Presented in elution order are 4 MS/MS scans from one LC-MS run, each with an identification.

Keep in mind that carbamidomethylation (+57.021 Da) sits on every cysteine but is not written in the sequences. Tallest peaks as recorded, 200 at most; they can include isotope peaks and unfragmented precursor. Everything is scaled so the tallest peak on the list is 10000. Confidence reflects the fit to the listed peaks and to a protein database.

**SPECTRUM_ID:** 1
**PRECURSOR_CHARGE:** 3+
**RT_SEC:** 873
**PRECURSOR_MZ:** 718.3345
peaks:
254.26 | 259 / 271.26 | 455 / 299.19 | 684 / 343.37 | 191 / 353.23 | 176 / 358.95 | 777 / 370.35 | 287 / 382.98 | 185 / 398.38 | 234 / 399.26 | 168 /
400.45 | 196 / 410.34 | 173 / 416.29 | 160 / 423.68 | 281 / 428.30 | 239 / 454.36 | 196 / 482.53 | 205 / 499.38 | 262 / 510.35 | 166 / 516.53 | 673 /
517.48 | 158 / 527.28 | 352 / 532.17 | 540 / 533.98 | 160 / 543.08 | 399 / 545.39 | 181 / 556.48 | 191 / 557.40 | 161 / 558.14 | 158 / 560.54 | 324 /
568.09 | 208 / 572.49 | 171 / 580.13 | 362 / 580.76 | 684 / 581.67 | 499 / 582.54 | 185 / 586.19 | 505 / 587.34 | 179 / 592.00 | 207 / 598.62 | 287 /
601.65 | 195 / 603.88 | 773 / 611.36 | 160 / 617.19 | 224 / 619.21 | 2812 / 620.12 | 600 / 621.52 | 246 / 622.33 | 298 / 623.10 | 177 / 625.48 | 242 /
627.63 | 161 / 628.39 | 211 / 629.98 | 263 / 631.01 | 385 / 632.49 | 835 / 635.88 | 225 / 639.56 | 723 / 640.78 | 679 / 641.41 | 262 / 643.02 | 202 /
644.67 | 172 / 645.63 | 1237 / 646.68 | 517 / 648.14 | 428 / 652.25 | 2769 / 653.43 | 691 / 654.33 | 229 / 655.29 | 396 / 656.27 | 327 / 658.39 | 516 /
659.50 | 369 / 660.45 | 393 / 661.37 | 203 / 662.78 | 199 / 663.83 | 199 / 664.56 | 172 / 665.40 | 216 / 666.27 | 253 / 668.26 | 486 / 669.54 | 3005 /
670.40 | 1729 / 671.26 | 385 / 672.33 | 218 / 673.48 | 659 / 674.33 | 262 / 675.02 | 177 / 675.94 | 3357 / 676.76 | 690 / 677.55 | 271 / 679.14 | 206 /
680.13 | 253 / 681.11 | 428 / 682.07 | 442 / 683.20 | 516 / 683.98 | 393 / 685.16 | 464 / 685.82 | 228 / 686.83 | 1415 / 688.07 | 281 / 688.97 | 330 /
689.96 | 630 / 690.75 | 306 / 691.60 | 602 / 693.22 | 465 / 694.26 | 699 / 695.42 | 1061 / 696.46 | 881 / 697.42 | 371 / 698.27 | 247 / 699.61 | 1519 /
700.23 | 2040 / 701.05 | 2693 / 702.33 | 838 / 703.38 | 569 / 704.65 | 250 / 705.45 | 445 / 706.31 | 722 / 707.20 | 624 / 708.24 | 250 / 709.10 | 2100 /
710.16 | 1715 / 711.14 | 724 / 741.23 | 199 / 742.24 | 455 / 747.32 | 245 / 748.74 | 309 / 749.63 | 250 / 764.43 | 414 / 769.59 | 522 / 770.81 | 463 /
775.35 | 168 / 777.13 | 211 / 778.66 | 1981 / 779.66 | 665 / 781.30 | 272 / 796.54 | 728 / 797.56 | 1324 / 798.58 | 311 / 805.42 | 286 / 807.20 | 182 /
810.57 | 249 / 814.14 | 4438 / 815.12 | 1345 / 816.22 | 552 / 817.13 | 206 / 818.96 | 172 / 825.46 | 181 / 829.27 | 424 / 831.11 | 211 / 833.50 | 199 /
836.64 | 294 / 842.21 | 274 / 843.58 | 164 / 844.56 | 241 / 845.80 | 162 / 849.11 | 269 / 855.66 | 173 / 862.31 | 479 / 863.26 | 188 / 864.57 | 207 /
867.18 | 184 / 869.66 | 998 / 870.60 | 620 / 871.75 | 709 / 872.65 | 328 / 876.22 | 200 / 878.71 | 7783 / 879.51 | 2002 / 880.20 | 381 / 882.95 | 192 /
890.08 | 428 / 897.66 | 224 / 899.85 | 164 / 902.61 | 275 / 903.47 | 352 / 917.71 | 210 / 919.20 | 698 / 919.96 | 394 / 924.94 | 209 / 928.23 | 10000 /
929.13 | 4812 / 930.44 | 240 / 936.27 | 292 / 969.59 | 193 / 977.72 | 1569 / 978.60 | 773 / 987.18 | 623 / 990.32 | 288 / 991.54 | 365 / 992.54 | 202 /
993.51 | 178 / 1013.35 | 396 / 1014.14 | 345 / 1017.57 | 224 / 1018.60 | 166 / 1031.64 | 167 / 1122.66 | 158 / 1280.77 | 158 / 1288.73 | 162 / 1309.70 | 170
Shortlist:
1. GAAVVEAEHEEGEEGREAAGR (high)
Precursor mass error: +1.7 ppm
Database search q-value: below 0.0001
Assigned peaks:
299.19: b4
527.28: b6
619.21: y17^3
645.63: y12^2
652.25: y18^3
675.94: y19^3
699.61: y20^3
778.66: y14^2
814.14: y15^2
869.66: y16-H2O^2
878.71: y16^2
928.23: y17^2
977.72: y18^2

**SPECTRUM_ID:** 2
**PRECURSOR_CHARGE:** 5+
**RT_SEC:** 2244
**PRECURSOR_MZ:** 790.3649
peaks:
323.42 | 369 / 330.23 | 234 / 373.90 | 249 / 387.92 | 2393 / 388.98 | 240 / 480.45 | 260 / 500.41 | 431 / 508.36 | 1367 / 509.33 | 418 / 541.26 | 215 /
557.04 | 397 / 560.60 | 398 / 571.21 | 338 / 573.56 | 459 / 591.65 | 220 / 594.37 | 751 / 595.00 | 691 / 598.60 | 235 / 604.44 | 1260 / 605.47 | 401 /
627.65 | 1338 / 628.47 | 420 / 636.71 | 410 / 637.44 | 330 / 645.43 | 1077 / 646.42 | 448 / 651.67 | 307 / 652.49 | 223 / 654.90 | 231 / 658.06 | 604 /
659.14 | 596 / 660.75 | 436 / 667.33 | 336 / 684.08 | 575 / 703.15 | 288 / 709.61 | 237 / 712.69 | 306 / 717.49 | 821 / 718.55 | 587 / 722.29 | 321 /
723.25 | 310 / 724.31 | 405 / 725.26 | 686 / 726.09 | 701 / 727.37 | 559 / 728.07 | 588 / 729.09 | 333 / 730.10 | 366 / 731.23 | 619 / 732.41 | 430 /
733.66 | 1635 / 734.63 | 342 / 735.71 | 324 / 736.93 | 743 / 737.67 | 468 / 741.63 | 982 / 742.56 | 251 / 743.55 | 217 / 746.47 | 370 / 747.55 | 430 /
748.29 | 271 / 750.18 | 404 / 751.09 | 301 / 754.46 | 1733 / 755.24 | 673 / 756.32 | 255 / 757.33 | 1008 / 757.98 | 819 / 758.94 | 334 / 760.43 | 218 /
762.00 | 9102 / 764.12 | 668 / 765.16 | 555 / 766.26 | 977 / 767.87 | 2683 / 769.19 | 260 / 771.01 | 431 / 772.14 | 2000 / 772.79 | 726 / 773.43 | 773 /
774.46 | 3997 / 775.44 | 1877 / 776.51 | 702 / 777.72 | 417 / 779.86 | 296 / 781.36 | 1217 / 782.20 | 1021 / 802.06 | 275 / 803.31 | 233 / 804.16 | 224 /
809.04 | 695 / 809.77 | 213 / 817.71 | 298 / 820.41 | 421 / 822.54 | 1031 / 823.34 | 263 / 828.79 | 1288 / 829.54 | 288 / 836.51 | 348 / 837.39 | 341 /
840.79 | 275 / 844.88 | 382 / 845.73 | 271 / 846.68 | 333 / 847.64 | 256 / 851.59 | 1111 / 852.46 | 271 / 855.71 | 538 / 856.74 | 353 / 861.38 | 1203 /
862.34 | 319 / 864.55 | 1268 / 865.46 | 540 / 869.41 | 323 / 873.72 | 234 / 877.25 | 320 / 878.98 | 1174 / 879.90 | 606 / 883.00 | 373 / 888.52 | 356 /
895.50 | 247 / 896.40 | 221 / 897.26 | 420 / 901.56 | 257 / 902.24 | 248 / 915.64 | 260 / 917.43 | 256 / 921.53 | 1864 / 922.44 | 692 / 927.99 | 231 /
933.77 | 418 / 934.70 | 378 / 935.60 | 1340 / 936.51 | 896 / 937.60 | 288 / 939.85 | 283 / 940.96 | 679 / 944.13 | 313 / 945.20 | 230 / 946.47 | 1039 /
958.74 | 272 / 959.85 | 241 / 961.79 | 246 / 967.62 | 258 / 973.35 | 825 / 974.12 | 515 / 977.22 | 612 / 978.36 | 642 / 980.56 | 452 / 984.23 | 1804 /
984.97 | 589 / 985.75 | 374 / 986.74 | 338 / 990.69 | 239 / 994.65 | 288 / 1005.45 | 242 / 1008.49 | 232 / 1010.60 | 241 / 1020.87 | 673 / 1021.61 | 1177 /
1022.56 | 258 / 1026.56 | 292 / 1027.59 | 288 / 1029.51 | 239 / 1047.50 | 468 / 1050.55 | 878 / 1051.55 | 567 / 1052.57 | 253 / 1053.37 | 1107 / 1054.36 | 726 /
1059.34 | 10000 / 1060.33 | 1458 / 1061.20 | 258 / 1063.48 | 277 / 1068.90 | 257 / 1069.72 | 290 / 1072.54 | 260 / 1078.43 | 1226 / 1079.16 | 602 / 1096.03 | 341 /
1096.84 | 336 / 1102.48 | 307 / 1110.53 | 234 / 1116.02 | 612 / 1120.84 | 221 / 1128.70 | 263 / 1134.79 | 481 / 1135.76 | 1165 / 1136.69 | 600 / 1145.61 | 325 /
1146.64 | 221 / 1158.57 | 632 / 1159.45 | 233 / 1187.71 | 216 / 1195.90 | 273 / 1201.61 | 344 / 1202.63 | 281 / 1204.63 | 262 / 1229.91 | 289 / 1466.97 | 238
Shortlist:
1. DRVHHEPQLSDKVHNDAQNFDYDHDAFLGAEEAK (high)
Precursor mass error: -0.4 ppm
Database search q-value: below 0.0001
Assigned peaks:
387.92: b6^2
508.36: b4
509.33: b4 M+1
604.44: y6
605.47: y6 M+1
645.43: b5
646.42: b5 M+1
717.49: y7
733.66: y13^2
757.33: b6-NH3 or y20^3
774.46: b6
775.44: b6 M+1
828.79: b21^3
864.55: y8
865.46: y8 M+1
878.98: y23^3
921.53: y16^2 or b23^3
935.60: y9
936.51: y9 M+1
946.47: y25^3
984.23: y26^3
1050.55: y10
1051.55: y10 M+1
1135.76: y20^2

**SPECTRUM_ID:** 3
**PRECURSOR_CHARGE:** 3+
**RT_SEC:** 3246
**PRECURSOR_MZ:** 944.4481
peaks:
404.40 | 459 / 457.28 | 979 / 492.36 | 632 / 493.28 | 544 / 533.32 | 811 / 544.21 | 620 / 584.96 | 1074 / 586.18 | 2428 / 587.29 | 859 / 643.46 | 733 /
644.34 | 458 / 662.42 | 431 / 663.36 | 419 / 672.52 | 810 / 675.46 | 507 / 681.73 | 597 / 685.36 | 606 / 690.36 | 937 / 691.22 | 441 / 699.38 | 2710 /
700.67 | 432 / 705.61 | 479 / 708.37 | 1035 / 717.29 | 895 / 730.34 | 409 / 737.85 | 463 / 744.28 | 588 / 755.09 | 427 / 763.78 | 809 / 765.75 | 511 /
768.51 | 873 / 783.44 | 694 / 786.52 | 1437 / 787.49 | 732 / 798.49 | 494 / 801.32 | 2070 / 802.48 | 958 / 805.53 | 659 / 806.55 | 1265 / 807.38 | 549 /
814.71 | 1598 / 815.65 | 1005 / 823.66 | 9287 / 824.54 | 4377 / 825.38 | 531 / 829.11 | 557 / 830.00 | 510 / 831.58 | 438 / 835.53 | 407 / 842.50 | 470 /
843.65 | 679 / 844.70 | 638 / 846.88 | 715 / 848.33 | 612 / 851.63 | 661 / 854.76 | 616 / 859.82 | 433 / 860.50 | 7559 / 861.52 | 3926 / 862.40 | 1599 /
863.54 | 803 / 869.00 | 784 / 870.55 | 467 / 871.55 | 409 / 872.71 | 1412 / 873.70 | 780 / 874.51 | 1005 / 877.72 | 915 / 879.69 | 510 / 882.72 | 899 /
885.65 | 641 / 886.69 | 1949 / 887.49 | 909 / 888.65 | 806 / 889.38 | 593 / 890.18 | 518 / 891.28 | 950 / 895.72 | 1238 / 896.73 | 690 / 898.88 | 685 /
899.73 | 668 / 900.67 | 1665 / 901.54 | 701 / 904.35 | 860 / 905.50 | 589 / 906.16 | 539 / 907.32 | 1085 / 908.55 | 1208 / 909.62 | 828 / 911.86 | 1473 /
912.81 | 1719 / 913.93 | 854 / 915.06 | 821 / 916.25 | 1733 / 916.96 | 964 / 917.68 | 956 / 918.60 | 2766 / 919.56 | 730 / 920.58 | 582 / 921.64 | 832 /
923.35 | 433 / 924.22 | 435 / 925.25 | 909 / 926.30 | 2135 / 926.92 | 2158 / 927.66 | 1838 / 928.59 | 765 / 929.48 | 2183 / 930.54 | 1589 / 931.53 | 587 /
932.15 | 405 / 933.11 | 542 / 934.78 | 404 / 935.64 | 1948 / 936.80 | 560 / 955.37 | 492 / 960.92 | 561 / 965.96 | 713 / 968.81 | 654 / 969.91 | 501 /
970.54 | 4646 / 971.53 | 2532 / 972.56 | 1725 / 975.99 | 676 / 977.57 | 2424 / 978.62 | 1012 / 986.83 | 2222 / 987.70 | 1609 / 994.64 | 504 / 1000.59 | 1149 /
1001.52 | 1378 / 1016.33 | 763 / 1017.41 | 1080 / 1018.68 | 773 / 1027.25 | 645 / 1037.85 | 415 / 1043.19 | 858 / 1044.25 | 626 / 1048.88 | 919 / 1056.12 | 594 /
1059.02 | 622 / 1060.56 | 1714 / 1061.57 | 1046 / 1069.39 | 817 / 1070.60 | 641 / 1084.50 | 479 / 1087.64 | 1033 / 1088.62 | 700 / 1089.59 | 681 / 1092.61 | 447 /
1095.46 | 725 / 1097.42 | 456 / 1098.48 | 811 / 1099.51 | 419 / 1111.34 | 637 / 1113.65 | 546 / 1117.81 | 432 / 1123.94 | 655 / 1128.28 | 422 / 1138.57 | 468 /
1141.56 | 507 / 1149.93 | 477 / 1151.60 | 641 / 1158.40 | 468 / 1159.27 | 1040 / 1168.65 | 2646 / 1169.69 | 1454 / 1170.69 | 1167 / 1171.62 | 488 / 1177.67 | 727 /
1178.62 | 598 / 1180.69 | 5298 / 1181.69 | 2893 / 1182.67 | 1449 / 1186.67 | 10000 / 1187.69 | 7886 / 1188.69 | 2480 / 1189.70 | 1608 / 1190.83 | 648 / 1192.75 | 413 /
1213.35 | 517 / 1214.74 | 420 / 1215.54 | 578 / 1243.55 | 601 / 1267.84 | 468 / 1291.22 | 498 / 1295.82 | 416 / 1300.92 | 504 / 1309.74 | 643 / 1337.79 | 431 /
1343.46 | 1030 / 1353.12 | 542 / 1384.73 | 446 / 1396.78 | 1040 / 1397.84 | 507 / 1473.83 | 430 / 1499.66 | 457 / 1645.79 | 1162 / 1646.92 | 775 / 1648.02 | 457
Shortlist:
1. MVGGGLQSAQASVPTEEELSPTEEEQK (fairly high)
Precursor mass error: +1.6 ppm
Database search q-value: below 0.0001
Assigned peaks:
404.40: y3
533.32: y4
643.46: b7
662.42: y5
730.34: b8
801.32: b9
802.48: b9 M+1
823.66: y14^2
860.50: y7
861.52: y7 M+1
886.69: b18^2
929.48: b10
930.54: b10 M+1
986.83: b20^2
1000.59: b11
1060.56: y9
1061.57: y9 M+1
1087.64: b12
1088.62: b12 M+1
1159.27: y21^2
1186.67: b13
1187.69: b13 M+1
1343.46: b26^2
1384.73: b15
1645.79: y14
1646.92: y14 M+1

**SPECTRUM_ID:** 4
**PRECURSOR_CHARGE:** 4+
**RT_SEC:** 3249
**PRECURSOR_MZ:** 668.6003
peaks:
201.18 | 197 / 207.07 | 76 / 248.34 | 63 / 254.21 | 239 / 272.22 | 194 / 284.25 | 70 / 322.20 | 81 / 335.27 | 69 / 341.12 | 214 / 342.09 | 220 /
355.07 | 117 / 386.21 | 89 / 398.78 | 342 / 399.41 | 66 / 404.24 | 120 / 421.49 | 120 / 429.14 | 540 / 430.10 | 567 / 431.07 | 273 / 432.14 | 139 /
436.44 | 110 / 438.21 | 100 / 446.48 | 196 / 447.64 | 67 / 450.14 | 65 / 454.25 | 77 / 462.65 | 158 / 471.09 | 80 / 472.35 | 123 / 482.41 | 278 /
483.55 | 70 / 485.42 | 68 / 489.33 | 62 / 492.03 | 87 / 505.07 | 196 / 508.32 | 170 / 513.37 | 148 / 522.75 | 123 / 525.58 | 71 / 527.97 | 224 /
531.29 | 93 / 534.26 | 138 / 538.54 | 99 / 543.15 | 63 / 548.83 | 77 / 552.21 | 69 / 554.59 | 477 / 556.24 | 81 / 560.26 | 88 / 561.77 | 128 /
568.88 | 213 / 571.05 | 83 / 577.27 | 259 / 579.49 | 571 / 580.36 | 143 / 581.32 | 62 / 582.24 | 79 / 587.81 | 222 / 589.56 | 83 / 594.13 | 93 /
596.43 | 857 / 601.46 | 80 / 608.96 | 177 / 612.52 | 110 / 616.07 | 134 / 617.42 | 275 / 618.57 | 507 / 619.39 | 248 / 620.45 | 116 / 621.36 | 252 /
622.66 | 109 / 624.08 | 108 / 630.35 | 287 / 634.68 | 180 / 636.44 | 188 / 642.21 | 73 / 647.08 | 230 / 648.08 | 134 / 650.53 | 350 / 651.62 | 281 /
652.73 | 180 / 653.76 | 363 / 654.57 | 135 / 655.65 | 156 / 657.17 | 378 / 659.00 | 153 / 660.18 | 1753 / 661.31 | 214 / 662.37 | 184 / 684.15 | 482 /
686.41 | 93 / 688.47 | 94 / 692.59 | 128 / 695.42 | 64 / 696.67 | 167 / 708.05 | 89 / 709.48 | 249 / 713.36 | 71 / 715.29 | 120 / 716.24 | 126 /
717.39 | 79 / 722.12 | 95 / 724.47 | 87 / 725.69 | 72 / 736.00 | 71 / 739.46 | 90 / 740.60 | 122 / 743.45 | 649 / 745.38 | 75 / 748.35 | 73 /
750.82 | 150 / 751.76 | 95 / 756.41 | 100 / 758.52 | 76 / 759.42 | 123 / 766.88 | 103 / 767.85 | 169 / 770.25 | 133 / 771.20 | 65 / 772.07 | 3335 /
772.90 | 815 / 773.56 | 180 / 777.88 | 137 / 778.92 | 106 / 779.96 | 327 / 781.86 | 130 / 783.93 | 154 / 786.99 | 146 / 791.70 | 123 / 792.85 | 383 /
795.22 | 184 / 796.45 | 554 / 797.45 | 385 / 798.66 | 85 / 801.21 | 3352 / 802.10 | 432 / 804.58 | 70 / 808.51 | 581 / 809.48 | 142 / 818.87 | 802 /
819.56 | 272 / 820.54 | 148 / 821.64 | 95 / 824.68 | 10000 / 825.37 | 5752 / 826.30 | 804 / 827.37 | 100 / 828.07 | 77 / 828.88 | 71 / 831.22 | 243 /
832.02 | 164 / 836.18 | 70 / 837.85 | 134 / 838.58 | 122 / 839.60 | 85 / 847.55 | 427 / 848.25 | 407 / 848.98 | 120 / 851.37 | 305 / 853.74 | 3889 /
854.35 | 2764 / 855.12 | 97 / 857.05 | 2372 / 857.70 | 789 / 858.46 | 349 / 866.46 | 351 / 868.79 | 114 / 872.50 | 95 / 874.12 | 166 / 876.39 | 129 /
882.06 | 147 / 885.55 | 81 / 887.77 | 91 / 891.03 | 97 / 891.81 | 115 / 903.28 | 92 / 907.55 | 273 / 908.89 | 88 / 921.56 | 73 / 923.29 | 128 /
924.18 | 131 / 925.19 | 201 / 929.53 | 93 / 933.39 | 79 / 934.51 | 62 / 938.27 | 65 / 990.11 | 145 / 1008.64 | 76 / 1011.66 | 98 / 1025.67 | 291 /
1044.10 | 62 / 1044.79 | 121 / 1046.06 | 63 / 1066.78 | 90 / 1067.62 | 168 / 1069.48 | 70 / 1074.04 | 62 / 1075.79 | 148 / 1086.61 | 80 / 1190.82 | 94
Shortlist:
1. LSASPQELGKPYLESFQPNLHSTK (high)
Precursor mass error: +2.5 ppm
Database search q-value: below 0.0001
Assigned peaks:
254.21: b3-H2O
772.07: y20^3
796.45: y7
801.21: b15^2
808.51: b8-H2O
809.48: b8-H2O M+1
818.87: y22-H2O^3 or y22-NH3^3
824.68: y22^3
853.74: y23^3
866.46: b9-NH3

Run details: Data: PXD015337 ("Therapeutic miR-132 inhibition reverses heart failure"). organism=Rattus norvegicus. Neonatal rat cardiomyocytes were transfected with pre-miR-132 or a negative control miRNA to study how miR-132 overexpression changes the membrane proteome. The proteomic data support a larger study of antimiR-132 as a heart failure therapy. Conditions of this sample: material: neonatal rat cardiomyocytes, membrane protein fraction. The proteins were cleaved with trypsin. Note that the instrument was Orbitrap Fusion Lumos. Fragments were measured at unit resolution, so match them within 0.5 m/z.